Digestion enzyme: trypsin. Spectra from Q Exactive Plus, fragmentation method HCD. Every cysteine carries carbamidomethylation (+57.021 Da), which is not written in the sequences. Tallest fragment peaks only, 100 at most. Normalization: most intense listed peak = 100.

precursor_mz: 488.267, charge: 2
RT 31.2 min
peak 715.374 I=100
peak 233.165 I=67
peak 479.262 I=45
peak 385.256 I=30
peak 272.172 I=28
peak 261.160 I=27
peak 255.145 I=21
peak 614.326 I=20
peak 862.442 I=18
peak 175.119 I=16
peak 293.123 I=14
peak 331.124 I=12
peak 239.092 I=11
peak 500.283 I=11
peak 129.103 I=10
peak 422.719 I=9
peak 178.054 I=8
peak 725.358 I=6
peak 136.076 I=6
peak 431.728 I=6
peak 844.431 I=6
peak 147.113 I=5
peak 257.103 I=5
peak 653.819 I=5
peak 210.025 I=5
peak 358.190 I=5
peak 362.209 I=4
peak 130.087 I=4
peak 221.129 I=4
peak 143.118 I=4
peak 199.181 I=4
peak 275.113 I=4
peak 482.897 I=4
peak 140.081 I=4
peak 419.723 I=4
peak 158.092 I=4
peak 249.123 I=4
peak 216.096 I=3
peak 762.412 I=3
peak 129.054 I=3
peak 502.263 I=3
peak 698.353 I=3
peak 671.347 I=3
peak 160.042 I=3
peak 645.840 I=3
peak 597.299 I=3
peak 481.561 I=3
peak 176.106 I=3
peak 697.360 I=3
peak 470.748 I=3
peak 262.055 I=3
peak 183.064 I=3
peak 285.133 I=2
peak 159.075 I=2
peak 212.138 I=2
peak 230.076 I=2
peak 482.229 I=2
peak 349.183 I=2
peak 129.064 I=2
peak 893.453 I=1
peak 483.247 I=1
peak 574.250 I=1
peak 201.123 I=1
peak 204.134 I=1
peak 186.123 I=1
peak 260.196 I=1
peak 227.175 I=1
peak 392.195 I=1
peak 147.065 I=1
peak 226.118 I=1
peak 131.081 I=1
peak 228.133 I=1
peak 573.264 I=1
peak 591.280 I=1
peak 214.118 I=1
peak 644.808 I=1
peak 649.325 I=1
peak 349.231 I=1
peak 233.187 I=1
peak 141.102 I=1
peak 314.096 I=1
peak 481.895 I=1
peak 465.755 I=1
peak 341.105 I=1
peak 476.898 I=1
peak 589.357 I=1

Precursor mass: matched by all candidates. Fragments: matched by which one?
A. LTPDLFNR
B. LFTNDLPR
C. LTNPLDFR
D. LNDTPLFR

LFTNDLPR, listed as B. Matched ions (b and y): 3 for A, 12 for B, 3 for C and 4 for D.

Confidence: very strong, 99%
Ions assigned: y1-NH3 (158.09), y1 (175.12), int TN (216.10), int FT-CO (221.13), int ND (230.08), a2 (233.17), int FT (249.12), y2-NH3 (255.15), b2 (261.16), y2 (272.17), int TND (331.12), y6-H2O 2+ (349.18), y6 2+ (358.19), b3 (362.21), y3 (385.26), y7-H2O 2+ (422.72), y7 2+ (431.73), p-H2O 2+ (479.26), y4 (500.28), b5-H2O (573.26), b5-NH3 (574.25), b5 (591.28), y5-NH3 (597.30), y5 (614.33), y6-H2O (697.36), y6-NH3 (698.35), y6 (715.37), y7-H2O (844.43), y7 (862.44)